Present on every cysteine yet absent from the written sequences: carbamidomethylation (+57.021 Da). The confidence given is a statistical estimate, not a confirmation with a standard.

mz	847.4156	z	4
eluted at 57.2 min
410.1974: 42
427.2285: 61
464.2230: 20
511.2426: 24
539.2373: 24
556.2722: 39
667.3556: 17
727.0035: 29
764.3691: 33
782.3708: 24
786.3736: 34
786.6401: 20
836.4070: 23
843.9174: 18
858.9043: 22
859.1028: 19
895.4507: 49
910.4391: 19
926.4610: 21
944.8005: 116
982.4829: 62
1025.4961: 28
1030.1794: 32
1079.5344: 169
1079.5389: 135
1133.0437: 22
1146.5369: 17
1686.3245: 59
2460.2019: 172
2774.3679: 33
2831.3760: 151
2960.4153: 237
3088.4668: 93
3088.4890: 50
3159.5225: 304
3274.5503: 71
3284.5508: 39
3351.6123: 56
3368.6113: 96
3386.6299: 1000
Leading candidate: INAQEGNSLPVSAFKDYVDGTTPSGTAAYEKR
How sure: good, 90%
Modifications: none
Theoretical neutral mass: 3385.6426 Da
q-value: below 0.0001
Observed mass: 3385.633 Da
Assignments: b4-17 = 410.1974 | b4 = 427.2285 | b5-17 = 539.2373 | b5 = 556.2722 | b16^2 = 836.4070 | y8 = 895.4507 | b9-17 = 910.4391 | y9 = 982.4829 | y29^3 = 1030.1794 | y10 = 1079.5389 | y23 = 2460.2019 | y26 = 2774.3679 | y27 = 2831.3760 | y28 = 2960.4153 | y29 = 3088.4890 | y30 = 3159.5225 | precursor = 3386.6299

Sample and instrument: The proteins underwent trypsin digestion.